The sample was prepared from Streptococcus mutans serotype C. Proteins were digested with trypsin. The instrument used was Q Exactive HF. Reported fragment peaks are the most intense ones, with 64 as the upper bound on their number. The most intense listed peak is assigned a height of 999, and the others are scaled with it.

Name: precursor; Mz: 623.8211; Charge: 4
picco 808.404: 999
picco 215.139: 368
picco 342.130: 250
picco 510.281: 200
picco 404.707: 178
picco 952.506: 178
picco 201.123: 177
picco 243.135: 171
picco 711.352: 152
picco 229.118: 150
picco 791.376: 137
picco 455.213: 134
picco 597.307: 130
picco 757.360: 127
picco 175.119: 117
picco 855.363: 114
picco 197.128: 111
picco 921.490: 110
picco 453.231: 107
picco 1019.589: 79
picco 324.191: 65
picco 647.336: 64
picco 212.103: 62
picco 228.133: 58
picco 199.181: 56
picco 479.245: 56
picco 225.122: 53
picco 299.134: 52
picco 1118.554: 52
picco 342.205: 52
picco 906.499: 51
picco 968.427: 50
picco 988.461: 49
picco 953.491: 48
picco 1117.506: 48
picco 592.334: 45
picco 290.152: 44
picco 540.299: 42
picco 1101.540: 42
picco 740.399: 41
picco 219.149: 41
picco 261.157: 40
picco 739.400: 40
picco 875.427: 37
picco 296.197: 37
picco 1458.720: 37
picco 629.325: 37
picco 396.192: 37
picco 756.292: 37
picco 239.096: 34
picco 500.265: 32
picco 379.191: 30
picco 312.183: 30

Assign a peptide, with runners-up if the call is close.
ELVELEKEFPEDILPNSPTHR
Probability: 99%

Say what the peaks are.
175.119 [y1]; 201.123 [VE-CO internal]; 212.103 [PN internal]; 215.139 [a2]; 225.122 [b2-H2O]; 229.118 [VE internal]; 243.135 [b2]; 290.152 [y5-H2O(2+)]; 299.134 [PNS internal]; 312.183 [y2]; 324.191 [b3-H2O]; 342.130 [PED internal]; 342.205 [b3]; 396.192 [y3-NH3]; 404.707 [y7(2+)]; 453.231 [b4-H2O]; 455.213 [PEDI internal]; 510.281 [y4]; 597.307 [y5]; 711.352 [y6]; 791.376 [y7-NH3]; 808.404 [y7]; 921.490 [y8]; 952.506 [b8-H2O]; 953.491 [b8-NH3]; 1458.720 [b12]

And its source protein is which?
DNA ligase (ligA, Q8DT49), residues 38 to 58.

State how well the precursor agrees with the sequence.
Using the theoretical m/z of 623.8221, one obtains an error of -1.7 ppm.

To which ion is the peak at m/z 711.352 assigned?
m/z 711.352 corresponds to y6, i.e. the last 6 residues (NSPTHR), charge 1+.